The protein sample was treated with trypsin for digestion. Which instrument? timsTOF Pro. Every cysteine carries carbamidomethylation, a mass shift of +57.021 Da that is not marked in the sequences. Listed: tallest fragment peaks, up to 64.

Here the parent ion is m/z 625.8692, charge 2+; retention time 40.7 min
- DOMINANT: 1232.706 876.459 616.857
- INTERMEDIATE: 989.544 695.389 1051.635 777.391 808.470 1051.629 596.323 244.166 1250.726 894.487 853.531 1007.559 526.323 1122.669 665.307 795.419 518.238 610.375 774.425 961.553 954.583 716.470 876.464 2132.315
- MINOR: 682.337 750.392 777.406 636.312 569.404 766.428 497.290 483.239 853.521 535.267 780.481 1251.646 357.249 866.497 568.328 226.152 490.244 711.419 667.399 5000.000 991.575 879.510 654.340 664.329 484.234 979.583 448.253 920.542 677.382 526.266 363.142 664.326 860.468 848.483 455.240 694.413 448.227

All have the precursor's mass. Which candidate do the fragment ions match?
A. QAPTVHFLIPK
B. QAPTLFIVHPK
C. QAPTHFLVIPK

Option C, QAPTHFLVIPK. Matches (b and y ions) = 9 for A, 7 for B and 14 for C.

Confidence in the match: 0.99
Fragment matches: 244.166 y(2), 357.249 y(3), 569.404 y(5), 716.470 y(6), 853.531 y(7), 954.583 y(8), 1051.629 y(9), 526.323 y(9)++, 1122.669 y(10), 535.267 b(5), 682.337 b(6), 795.419 b(7), 894.487 b(8), 1007.559 b(9), 518.238 b(5)-NH3, 664.326 b(6)-H2O, 665.307 b(6)-NH3, 777.406 b(7)-H2O, 876.464 b(8)-H2O, 989.544 b(9)-H2O, 654.340 a(6), 616.857 precursor-H2O++, 1250.726 precursor, 483.239 internal-PTHF, 497.290 internal-HFLV, 596.323 internal-PTHFL, 695.389 internal-PTHFLV